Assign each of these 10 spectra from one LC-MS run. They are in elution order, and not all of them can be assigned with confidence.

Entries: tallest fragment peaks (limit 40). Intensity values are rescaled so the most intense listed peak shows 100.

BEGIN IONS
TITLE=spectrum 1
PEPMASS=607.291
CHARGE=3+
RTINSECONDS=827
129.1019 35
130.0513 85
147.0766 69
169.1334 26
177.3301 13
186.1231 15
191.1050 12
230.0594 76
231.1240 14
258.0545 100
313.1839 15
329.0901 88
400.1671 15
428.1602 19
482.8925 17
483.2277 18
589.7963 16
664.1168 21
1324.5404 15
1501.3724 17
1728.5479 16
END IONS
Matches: no confident match

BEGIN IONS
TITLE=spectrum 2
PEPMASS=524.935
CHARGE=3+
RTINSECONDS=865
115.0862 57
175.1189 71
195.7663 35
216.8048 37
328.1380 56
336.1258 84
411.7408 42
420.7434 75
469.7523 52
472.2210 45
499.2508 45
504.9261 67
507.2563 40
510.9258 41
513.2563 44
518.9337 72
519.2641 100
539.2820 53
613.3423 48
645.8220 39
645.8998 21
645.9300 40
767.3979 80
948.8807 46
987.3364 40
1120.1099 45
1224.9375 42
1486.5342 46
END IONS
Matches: none found

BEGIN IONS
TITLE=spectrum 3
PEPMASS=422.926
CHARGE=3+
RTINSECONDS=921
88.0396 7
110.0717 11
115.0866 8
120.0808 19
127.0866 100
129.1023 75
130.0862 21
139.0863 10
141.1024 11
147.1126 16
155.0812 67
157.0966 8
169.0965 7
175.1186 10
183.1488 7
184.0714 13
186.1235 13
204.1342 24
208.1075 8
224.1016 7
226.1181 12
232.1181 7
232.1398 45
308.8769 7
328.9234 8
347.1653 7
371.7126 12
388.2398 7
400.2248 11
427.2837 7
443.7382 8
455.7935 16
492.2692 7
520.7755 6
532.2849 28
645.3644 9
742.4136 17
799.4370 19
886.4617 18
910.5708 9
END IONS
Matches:
#1 NNKGPVRVVVGK	high
Modifications: none | Molecular formula: C55H99N19O15 | Calculated mass: 1265.7568 Da
Fragment ions: y1-H2O = 129.1023, y2 = 204.1342, y1-NH3 = 130.0862, y9++ = 455.7935, y1 = 147.1126, y2-H2O = 186.1235, y9 = 910.5708, y8++ = 427.2837
Apparently also in the isolation window: GPAGPSGPIGKDGR, 3+, precursor 422.56. Ions: b2 = 155.0812, y1 = 175.1186, b3 = 226.1181, y2 = 232.1398, y3 = 347.1653, y5 = 532.2849, y6 = 645.3644, y8 = 799.4370

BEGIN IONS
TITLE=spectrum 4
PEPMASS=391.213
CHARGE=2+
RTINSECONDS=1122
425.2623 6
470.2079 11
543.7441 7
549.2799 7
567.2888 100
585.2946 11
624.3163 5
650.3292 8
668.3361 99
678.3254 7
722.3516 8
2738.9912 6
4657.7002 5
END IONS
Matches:
#1 LTHPGEK	moderate
Fragment ions: y5 = 567.2888, y6 = 668.3361, y6-H2O = 650.3292, y5-H2O = 549.2799

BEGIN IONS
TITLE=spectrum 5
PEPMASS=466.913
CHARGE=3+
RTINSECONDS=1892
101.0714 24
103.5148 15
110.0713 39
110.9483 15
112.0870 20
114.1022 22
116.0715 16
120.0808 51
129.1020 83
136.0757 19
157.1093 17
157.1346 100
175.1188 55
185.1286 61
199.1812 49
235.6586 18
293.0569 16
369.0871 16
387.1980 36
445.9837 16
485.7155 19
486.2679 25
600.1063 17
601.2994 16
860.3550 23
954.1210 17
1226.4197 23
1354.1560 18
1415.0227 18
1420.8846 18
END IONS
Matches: unknown

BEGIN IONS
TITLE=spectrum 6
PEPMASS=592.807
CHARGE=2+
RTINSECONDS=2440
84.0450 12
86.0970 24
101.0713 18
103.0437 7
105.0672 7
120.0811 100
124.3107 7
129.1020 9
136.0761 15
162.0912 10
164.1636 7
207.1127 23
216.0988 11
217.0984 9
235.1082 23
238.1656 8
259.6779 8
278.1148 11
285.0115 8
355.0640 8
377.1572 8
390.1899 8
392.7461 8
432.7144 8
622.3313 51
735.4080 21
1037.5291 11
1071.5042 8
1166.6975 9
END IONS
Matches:
#1 FSSQIYNLGR	high
Modifications: none | Molecular formula: C53H81N15O16 | Calculated mass: 1183.5986 Da
Fragment ions: imm(F) = 120.0811, y5 = 622.3313, imm(L/I) = 86.0970, a2 = 207.1127, b2 = 235.1082, y6 = 735.4080, imm(Q) = 101.0713, imm(Y) = 136.0761, imm(Q-NH3) = 84.0450, internal YN = 278.1148, internal SQ = 216.0988, y9 = 1037.5291, b2-H2O = 217.0984

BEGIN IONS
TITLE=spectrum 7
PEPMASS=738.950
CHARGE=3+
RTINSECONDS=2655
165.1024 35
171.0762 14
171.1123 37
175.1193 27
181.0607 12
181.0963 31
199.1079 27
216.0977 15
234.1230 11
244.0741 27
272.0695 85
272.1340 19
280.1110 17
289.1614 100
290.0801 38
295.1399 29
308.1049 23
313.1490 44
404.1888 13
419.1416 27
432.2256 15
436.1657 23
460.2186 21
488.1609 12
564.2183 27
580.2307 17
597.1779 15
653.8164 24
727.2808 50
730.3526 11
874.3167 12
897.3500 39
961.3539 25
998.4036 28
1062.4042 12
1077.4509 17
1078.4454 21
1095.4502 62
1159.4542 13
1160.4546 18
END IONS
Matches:
#1 EC[Carbamidomethyl]FC[Carbamidomethyl]PTNFPTSM[Oxidation]YC[Carbamidomethyl]DNR	very high
Modifications: carbamidomethylation on C2, carbamidomethylation on C4, oxidation on M12 and carbamidomethylation on C14 | Molecular formula: C91H131N25O32S4 | Calculated mass: 2213.8275 Da
Fragment ions: y2 = 289.1614, b2-H2O = 272.0695, y9-CH4SO = 1095.4502, y5 = 727.2808, internal PTN = 313.1490, y7-CH4SO = 897.3500, b2 = 290.0801, internal PT-CO = 171.1123, internal PT-H2O = 181.0963, internal PTN-H2O = 295.1399, y8-CH4SO = 998.4036, y1 = 175.1193, internal PT = 199.1079, b3-H2O = 419.1416, y4 = 564.2183, y7 = 961.3539, internal C[Carbamidomethyl]F = 308.1049, internal PTNF = 460.2186, y2-NH3 = 272.1340, y9 M+1 = 1160.4546, internal C[Carbamidomethyl]F-CO = 280.1110, y9++ = 580.2307, b4 = 597.1779, internal TN = 216.0977, y9 = 1159.4542, y3 = 404.1888, y6 = 874.3167, y8 = 1062.4042

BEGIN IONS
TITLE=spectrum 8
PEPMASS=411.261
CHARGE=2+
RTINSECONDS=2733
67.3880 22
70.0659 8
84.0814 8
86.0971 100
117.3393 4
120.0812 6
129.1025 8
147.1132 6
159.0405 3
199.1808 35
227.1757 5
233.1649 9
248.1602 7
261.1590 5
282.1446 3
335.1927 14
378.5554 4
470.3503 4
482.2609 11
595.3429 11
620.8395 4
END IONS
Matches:
#1 LILFSTK	high
Modifications: none | Molecular formula: C40H68N8O10 | Calculated mass: 820.5058 Da
Fragment ions: imm(L/I) = 86.0971, a2 = 199.1808, y3 = 335.1927, y4 = 482.2609, y5 = 595.3429, internal LF-CO = 233.1649, imm(K-NH3) = 84.0814, y1-H2O = 129.1025, y2 = 248.1602, imm(F) = 120.0812, y1 = 147.1132, b2 = 227.1757, internal LF = 261.1590

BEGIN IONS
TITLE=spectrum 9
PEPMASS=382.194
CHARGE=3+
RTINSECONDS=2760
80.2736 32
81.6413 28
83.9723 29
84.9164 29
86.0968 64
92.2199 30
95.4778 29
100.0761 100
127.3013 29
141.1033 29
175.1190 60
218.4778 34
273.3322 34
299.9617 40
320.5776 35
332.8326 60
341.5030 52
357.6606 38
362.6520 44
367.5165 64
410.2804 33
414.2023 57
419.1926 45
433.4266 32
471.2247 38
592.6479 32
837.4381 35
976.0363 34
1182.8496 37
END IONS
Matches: no reliable match

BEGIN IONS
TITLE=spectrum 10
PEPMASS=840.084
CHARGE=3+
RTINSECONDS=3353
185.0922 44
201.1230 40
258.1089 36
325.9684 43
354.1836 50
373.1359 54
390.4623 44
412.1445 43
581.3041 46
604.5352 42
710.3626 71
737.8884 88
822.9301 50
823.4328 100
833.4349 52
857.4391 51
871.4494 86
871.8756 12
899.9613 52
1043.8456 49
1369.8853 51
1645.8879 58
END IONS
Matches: no reliable match

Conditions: Sample origin: Rattus rattus. Recorded for this sample: material: limb bone; extract: acid-insoluble guanidine hydrochloride extract. Proteolysis was carried out with trypsin. The peptides were measured on Q Exactive HF.